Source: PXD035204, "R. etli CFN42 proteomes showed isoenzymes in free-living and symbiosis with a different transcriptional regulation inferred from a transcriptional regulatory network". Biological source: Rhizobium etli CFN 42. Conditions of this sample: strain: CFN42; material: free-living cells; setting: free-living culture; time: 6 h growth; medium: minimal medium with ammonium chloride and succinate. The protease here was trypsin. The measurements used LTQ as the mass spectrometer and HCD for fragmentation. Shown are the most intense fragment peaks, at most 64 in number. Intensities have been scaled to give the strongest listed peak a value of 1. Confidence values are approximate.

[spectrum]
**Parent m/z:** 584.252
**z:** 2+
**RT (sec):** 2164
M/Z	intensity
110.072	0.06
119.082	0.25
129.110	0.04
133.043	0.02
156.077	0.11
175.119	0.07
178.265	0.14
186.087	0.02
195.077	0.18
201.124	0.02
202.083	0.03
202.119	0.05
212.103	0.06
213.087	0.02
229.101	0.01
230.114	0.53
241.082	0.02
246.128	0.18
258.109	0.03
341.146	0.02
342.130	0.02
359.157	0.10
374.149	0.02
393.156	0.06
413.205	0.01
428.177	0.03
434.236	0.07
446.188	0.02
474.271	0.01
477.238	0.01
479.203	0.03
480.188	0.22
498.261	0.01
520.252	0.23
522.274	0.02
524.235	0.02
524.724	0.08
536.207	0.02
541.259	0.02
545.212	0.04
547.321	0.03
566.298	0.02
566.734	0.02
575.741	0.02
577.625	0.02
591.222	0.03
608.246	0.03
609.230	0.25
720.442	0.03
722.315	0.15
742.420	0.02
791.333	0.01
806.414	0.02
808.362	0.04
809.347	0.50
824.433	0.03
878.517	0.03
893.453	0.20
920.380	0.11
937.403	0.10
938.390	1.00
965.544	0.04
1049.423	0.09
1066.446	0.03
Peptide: unassigned
Measured neutral mass: 1166.489 Da